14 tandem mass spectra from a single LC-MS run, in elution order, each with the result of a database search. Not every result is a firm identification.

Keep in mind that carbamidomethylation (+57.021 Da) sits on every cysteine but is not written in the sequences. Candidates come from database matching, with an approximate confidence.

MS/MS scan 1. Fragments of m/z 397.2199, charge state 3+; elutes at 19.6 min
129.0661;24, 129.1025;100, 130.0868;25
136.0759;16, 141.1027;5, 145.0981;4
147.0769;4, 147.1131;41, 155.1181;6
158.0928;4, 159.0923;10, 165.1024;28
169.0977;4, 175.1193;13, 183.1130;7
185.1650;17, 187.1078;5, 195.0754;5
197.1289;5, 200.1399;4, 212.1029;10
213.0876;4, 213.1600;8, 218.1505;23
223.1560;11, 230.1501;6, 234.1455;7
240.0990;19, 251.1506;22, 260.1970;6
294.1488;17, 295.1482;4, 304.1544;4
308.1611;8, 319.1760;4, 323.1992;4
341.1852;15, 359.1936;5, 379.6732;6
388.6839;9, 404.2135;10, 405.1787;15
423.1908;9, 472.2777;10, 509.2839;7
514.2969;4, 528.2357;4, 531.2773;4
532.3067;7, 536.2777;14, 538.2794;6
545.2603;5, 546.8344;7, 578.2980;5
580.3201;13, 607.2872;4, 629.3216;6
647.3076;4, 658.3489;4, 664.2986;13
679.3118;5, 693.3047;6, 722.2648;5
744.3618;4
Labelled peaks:
- 129.1025: y1-18
- 147.1131: y1
- 130.0868: y1-17
- 218.1505: y2
- 404.2135: y4
- 532.3067: y5
- 183.1130: b2-17
- 545.2603: b5
- 528.2357: b5-17
- 200.1399: b2
- 323.1992: y6^2
- 658.3489: b6
- 514.2969: y5-18
- 531.2773: y10^2
What it could be:
- KATEDLKADAK, confident, 99%
Error: +2.4 ppm | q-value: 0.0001 | Residues the ladder does not order: T3-D5, A8-D9

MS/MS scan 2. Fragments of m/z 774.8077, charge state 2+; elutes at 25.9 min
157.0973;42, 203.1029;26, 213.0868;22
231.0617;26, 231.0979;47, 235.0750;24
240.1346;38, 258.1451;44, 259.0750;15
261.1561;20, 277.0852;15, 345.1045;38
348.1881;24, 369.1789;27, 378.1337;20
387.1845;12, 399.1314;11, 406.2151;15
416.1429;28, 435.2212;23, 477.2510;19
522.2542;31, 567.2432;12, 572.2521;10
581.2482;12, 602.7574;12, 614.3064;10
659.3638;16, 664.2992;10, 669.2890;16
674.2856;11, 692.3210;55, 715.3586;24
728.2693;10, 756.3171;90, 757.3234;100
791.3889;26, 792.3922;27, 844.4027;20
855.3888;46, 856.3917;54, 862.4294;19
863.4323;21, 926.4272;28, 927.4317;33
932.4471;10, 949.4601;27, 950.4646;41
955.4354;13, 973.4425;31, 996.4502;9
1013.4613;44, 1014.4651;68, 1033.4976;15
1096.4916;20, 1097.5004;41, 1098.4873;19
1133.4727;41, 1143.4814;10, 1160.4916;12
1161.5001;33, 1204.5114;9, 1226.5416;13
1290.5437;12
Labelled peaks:
- 1133.4727: y9
- 345.1045: b3
- 973.4425: y8
- 416.1429: b4
- 231.0617: b2
- 715.3586: y6
- 844.4027: y7
- 477.2510: y4
- 406.2151: y3
- 955.4354: y8-18
- 567.2432: y9^2
- 602.7574: y10^2
- 614.3064: y5
- 1204.5114: y10
What it could be:
- DDNACEETHACVK, confident, 99%
Error: +1.8 ppm | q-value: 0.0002 | Residues the ladder does not order: C11-K13

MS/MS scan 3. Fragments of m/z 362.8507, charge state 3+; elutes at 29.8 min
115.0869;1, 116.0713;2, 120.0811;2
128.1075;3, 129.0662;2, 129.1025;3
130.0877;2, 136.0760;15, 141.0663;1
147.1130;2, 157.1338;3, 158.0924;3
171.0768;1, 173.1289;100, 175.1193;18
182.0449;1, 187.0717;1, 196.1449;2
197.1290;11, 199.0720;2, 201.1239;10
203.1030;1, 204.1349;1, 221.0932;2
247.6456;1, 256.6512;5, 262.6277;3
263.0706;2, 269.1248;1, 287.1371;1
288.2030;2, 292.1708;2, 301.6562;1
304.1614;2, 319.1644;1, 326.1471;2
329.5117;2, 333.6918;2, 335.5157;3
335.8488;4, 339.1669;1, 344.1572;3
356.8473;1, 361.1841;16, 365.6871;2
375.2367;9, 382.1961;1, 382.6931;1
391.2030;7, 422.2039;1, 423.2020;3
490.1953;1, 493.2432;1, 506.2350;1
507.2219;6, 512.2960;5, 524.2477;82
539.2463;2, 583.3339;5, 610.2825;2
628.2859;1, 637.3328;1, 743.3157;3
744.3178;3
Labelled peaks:
- 175.1193: y1
- 375.2367: y3
- 391.2030: y7-64^2
- 512.2960: y4
- 256.6512: y4^2
- 583.3339: y5
- 423.2020: y7^2
- 158.0924: y1-17
- 292.1708: y5^2
- 333.6918: y6-64^2
- 365.6871: y6^2
- 288.2030: y2
- 339.1669: b3-18
- 356.8473: parent-18^3
- 247.6456: y4-18^2
What it could be:
- QLDM[Oxidation]AHSLR, confident, 99%
Error: +1.4 ppm | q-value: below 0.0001 | Residues the ladder does not order: Q1-L2

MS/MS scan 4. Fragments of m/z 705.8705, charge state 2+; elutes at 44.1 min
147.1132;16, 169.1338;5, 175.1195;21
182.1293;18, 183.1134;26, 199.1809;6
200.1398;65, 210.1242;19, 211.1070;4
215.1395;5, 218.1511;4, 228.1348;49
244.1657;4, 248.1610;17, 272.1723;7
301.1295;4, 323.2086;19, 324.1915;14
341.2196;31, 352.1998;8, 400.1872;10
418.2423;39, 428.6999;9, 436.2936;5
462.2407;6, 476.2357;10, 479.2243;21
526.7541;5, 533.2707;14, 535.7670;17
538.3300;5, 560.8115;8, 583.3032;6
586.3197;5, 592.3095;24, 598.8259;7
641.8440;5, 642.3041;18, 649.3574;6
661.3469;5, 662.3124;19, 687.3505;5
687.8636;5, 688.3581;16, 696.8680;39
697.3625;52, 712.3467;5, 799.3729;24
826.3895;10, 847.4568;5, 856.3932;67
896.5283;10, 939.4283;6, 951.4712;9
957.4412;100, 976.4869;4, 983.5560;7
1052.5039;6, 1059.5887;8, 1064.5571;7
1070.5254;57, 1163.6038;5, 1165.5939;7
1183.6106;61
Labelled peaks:
- 957.4412: y9
- 856.3932: y8
- 200.1398: a2
- 1183.6106: y11
- 1070.5254: y10
- 697.3625: parent-17^2
- 228.1348: b2
- 696.8680: parent-18^2
- 418.2423: y4
- 341.2196: b3
- 799.3729: y7
- 592.3095: y11^2
- 479.2243: y9^2
- 175.1195: y1
- 323.2086: b3-18
- 662.3124: y6
- 210.1242: b2-18
- 535.7670: y10^2
- 324.1915: b3-17
- 533.2707: y5
- 400.1872: y7^2
- 428.6999: y8^2
- 1165.5939: y11-18
- 939.4283: y9-18
- 583.3032: y11-18^2
- 215.1395: LT internal
- 436.2936: b4-18
- 538.3300: b5-17
- 641.8440: y12^2
- 211.1070: b2-17
What it could be:
- QVLLTGHEDGSVR, confident, 99%
Error: +0.1 ppm | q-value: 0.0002 | Residues the ladder does not order: G10-V12

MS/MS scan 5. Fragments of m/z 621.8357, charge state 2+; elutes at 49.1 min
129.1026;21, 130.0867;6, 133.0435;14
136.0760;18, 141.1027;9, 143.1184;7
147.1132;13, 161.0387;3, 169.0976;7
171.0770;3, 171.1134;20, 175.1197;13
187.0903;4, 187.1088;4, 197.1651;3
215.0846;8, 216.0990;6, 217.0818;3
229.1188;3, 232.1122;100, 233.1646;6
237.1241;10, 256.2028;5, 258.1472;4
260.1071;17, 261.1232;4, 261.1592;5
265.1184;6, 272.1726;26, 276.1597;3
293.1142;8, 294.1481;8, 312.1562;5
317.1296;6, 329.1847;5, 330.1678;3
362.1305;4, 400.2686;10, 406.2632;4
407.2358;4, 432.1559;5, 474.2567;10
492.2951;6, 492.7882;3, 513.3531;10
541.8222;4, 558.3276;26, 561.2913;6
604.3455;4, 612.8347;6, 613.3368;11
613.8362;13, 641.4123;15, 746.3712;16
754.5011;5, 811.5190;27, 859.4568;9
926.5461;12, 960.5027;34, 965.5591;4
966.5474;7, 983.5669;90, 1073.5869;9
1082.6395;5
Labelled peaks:
- 232.1122: a2
- 983.5669: y9
- 811.5190: y7
- 272.1726: y2
- 171.1134: GL internal
- 260.1071: b2
- 641.4123: y5
- 133.0435: a1
- 175.1197: y1
- 926.5461: y8
- 400.2686: y3
- 513.3531: y4
- 143.1184: GL-28 internal
- 966.5474: y9-17
- 612.8347: parent-18^2
- 317.1296: b3
- 1082.6395: y10
- 754.5011: y6
- 432.1559: b4
- 406.2632: y7^2
- 541.8222: y10^2
- 965.5591: y9-18
What it could be:
- CVGDGLQLKPR, confident, 99%
Error: +1.5 ppm | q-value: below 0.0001 | Residues the ladder does not order: none

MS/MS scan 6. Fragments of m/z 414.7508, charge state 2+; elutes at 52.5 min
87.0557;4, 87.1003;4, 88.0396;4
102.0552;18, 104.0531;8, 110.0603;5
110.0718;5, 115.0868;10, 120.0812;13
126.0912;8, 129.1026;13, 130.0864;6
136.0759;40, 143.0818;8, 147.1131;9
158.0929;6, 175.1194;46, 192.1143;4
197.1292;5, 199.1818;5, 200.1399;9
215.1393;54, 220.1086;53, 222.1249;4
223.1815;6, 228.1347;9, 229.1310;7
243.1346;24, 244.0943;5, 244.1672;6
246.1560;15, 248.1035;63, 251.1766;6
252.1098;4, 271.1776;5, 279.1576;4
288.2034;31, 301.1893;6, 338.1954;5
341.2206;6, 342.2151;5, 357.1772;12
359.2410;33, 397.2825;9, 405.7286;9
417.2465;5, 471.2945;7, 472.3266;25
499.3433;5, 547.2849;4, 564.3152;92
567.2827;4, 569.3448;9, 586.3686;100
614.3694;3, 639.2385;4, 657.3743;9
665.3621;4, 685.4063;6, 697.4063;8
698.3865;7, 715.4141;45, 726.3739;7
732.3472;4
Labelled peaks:
- 586.3686: y5
- 215.1393: a2
- 175.1194: y1
- 715.4141: y6
- 359.2410: y3
- 472.3266: y4
- 243.1346: b2
- 102.0552: immonium E
- 246.1560: y2
- 357.1772: b3
- 228.1347: NL internal
- 200.1399: NL-28 internal
- 569.3448: y5-17
- 697.4063: y6-18
- 698.3865: y6-17
- 229.1310: y2-17
- 158.0929: y1-17
- 341.2206: NLI internal
- 342.2151: y3-17
- 244.0943: EN internal
- 87.0557: immonium N
What it could be:
- LENLIAR, leaning, 80%
- LENLLAR, doubtful, 20%
Mass alone cannot separate the I and L versions.

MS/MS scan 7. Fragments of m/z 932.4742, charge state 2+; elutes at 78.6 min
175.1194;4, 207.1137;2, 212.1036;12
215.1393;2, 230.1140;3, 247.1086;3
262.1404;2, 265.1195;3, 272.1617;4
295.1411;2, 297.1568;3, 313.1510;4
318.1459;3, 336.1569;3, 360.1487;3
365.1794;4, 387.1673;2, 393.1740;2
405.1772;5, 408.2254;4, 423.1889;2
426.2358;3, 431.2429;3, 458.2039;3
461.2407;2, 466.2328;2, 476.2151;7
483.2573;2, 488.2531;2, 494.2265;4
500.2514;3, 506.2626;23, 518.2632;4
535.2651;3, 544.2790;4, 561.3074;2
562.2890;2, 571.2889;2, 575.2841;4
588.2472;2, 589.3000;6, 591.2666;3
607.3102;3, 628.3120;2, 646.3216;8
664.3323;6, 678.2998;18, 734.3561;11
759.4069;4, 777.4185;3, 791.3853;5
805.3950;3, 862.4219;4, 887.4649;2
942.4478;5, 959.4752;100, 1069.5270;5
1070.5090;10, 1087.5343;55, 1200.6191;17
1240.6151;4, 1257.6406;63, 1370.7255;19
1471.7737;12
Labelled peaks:
- 959.4752: y8
- 1257.6406: y11
- 1087.5343: y9
- 1370.7255: y12
- 678.2998: y5
- 1200.6191: y10
- 1471.7737: y13
- 212.1036: b3-18
- 1070.5090: y9-17
- 646.3216: b7-18
- 476.2151: b5-18
- 589.3000: b6-18
- 664.3323: b7
- 791.3853: y6
- 942.4478: y8-17
- 1069.5270: y9-18
- 175.1194: y1
- 759.4069: b8-18
- 494.2265: b5
- 1240.6151: y11-17
- 862.4219: y7
- 272.1617: TLG internal
- 318.1459: AYT-18 internal
- 591.2666: y4
- 230.1140: b3
- 265.1195: YT internal
- 535.2651: y9-18^2
- 777.4185: b8
- 336.1569: AYT internal
- 607.3102: b6
- 247.1086: YT-18 internal
- 297.1568: QPA internal
- 215.1393: TL internal
- 393.1740: b4
- 423.1889: SAYT internal
- 887.4649: b9-18
- 466.2328: a5
What it could be:
- ASAYTLGIQPAISCQQR, confident, 99%
Error: +1.6 ppm | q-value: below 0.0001 | Residues the ladder does not order: A1-A3, C14-Q16

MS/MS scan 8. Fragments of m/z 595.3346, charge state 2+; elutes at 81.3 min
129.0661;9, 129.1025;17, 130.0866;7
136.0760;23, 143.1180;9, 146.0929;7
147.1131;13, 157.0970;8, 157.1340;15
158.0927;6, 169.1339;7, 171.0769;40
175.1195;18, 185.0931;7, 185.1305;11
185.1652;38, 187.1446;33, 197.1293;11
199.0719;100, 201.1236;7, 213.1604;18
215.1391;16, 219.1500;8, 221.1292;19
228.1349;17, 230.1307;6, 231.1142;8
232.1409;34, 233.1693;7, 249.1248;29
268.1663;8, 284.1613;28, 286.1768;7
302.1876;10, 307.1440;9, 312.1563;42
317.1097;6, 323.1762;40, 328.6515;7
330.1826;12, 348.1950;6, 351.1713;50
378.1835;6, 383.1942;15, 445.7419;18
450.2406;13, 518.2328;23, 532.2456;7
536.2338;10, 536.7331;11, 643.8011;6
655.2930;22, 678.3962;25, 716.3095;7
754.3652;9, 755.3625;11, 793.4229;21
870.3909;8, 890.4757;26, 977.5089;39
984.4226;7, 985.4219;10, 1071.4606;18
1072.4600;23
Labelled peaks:
- 977.5089: y9
- 185.1652: a2
- 890.4757: y8
- 678.3962: y6
- 793.4229: y7
- 213.1604: b2
- 445.7419: y8^2
- 175.1195: y1
- 302.1876: y5-18^2
- 158.0927: y1-17
What it could be:
- IVSPDGSVLFR, confident, 99%
Error: +3.7 ppm | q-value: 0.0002 | Residues the ladder does not order: I1-V2, G6-F10

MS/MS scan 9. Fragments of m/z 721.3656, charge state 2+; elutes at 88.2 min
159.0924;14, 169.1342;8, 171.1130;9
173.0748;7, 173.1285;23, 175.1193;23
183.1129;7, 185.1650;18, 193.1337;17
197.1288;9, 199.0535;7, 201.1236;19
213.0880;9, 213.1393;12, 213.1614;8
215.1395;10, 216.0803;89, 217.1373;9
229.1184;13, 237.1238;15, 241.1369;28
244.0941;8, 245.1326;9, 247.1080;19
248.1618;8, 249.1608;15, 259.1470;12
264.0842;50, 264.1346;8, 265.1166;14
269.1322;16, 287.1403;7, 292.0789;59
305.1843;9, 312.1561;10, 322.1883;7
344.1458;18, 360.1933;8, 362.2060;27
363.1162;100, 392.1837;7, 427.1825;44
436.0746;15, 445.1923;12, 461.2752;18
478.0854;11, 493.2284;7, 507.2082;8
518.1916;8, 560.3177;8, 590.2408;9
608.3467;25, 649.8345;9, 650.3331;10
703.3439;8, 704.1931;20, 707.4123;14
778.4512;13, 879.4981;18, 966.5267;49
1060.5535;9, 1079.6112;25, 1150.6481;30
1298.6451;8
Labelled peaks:
- 363.1162: b3
- 292.0789: b2
- 264.0842: a2
- 966.5267: y10
- 1150.6481: y12
- 362.2060: y4
- 608.3467: y6
- 1079.6112: y11
- 201.1236: y2-17
- 879.4981: y9
- 461.2752: y5
- 707.4123: y7
- 778.4512: y8
- 305.1843: y3
What it could be:
- CMALSTAVFVGSAK, confident, 99%
Error: +4.3 ppm | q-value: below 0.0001 | Residues the ladder does not order: C1-M2, S12-K14

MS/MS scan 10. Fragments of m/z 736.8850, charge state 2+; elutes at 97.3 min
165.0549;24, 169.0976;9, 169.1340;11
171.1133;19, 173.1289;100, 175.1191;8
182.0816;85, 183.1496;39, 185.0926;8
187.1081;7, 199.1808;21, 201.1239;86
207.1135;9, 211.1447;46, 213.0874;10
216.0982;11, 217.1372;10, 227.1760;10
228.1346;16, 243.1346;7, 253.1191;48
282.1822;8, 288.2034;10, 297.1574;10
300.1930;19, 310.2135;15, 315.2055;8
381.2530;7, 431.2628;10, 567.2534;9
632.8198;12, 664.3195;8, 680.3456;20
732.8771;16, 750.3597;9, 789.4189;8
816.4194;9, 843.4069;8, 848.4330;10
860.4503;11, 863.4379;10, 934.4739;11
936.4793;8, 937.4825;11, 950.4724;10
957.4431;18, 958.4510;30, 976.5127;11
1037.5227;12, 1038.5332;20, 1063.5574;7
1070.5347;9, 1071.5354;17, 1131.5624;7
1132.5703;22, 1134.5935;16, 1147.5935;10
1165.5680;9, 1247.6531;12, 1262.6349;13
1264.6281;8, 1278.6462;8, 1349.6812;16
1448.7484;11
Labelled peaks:
- 211.1447: b2
- 183.1496: a2
- 680.3456: y13^2
- 1262.6349: y12
- 860.4503: y8
- 1147.5935: y11
- 175.1191: y1
What it could be:
- IPDSTVEDLLTGGR, fairly confident, 90%
Error: +2.4 ppm | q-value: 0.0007 | Residues the ladder does not order: S4-V6, E7-G13
Apparently also in the isolation window: SINDHLYNLVTGGDYINAVK (3+, m/z 736.04): b2 201.1239, y4 431.2628, b5 567.2534, b7 843.4069, y9 936.4793, b8 957.4431, y10 1037.5227, b9 1070.5347

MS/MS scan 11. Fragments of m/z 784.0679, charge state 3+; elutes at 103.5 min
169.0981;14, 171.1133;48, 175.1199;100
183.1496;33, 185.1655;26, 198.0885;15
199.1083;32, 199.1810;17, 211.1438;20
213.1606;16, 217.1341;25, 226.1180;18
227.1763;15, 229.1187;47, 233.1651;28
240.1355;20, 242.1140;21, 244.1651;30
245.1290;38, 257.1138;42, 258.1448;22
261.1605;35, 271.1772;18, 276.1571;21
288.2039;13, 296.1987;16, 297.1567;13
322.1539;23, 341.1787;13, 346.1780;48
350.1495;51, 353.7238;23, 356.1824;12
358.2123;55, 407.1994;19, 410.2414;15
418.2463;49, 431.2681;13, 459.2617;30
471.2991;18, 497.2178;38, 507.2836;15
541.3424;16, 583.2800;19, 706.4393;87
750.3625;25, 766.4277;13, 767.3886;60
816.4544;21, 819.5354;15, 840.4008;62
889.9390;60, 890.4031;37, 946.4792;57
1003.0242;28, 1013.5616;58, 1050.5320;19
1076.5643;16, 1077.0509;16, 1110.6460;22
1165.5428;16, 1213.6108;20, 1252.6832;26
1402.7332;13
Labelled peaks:
- 840.4008: y15^2
- 889.9390: y16^2
- 946.4792: y17^2
- 358.2123: PFL internal
- 346.1780: b3
- 171.1133: a2
- 199.1083: b2
- 459.2617: b4
- 1003.0242: y18^2
- 258.1448: y2-18
- 276.1571: y2
- 583.2800: y10^2
- 407.1994: y3
- 471.2991: PFLL internal
- 1165.5428: y10
- 1076.5643: y19^2
- 431.2681: a4
What it could be:
- TPFLLVGTQIDLRDDSATMEK, fairly confident, 90%
Error: -2.9 ppm | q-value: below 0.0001 | Residues the ladder does not order: T1-P2, G7-D11, L12-T18, E20-K21

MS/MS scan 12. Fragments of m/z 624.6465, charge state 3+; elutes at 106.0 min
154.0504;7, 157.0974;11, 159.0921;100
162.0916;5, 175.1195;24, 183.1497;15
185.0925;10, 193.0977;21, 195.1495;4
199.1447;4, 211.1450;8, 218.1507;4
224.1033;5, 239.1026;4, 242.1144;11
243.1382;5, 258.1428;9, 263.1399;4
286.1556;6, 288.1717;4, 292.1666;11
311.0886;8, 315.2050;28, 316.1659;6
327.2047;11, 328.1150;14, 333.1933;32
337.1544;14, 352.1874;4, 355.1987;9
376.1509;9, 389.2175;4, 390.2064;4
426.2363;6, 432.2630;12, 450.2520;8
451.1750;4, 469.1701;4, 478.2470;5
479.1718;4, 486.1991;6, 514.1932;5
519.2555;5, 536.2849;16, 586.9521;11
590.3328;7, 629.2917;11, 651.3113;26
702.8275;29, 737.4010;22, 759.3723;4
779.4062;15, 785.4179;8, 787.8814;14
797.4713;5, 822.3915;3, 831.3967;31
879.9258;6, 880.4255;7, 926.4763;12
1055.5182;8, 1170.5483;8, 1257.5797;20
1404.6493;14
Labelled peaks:
- 831.3967: y14^2
- 702.8275: y11^2
- 651.3113: y5
- 175.1195: y1
- 1257.5797: y10
- 536.2849: y4
- 183.1497: a2
- 779.4062: y6
- 787.8814: y13^2
- 1404.6493: y11
- 926.4763: y7
- 327.2047: a4
- 586.9521: y15^3
- 242.1144: PSG internal
- 629.2917: y10^2
- 355.1987: b4
- 1170.5483: y9
- 211.1450: b2
- 1055.5182: y8
- 880.4255: y15^2 M+1
- 879.9258: y15^2
- 519.2555: y4-17
- 224.1033: PSG-18 internal
- 759.3723: y12^2
- 389.2175: y3
- 390.2064: y6^2
- 822.3915: y14-18^2
What it could be:
- LPSGIFSDEFKDFVDR, confident, 99%
Error: +4.0 ppm | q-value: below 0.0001 | Residues the ladder does not order: V14-D15

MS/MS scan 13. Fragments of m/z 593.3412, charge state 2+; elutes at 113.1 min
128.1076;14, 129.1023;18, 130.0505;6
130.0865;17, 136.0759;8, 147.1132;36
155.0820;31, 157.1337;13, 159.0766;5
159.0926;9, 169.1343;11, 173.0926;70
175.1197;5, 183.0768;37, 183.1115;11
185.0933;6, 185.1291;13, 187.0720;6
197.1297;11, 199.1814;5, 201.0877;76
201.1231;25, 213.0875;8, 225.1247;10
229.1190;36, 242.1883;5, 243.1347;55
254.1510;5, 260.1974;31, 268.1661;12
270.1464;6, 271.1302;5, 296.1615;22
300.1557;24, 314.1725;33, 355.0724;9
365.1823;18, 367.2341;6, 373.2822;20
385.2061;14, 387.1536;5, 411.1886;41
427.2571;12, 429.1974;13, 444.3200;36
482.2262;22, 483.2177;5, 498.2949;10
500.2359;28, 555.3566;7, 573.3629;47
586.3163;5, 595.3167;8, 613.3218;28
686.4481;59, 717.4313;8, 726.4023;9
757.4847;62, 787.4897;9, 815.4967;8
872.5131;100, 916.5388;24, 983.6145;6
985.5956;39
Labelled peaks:
- 872.5131: y8
- 201.0877: b2
- 173.0926: a2
- 757.4847: y7
- 686.4481: y6
- 243.1347: LE internal
- 573.3629: y5
- 411.1886: b4-18
- 985.5956: y9
- 183.0768: b2-18
- 444.3200: y4
- 229.1190: LD internal
- 147.1132: y1
- 314.1725: b3
- 260.1974: y2
- 613.3218: b6
- 500.2359: b5
- 201.1231: LD-28 internal
- 300.1557: ALD internal
- 296.1615: b3-18
- 482.2262: b5-18
- 373.2822: y3
- 129.1023: y1-18
- 130.0865: y1-17
- 185.1291: AL internal
- 157.1337: AL-28 internal
- 429.1974: b4
- 427.2571: LEAL internal
- 225.1247: LE-18 internal
- 595.3167: b6-18
- 555.3566: y5-18
- 187.0720: DA internal
- 242.1883: y2-18
- 159.0766: DA-28 internal
What it could be:
- EALDALEALLK, confident, 99%
Error: +2.2 ppm | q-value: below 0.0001 | Residues the ladder does not order: E1-A2

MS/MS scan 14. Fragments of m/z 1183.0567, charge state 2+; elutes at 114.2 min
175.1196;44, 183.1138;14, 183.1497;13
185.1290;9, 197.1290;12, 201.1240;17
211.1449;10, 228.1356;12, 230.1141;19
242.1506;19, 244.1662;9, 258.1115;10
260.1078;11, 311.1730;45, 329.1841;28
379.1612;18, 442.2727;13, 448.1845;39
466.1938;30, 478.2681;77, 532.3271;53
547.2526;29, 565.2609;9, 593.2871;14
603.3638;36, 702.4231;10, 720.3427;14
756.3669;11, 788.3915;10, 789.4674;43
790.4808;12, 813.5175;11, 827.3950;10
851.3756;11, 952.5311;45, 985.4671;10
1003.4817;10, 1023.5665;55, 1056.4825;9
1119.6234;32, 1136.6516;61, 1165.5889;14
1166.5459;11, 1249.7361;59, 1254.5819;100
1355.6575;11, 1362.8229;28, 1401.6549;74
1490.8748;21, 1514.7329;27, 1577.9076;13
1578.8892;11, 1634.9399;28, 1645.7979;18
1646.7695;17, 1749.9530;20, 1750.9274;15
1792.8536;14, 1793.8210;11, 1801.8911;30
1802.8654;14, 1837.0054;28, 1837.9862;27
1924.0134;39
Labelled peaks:
- 1254.5819: y12
- 1401.6549: y13
- 175.1196: y1
- 1514.7329: y14
- 230.1141: TGA internal
- 1792.8536: y16
- 720.3427: b6
- 851.3756: b7
- 185.1290: b2
- 1056.4825: y10
What it could be:
- LAMQEFMIFPTGASTFSEAMR, fairly confident, 90%
Error: +1.5 ppm | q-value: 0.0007 | Residues the ladder does not order: L1-A2, M3-E5, P10-T11, G12-M20

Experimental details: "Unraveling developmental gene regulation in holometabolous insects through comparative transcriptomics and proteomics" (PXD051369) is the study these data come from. The material is from Bombyx mori. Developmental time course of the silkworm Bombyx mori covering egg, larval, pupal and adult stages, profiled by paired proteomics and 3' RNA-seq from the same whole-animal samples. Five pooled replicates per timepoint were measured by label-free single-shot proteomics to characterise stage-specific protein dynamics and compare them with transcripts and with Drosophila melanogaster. Sample conditions: material: whole animal; time: pupa, day 3 post-pupation; stage: pupa. Proteins were cut into peptides with trypsin. Spectra from Orbitrap Exploris 480, fragmentation method HCD.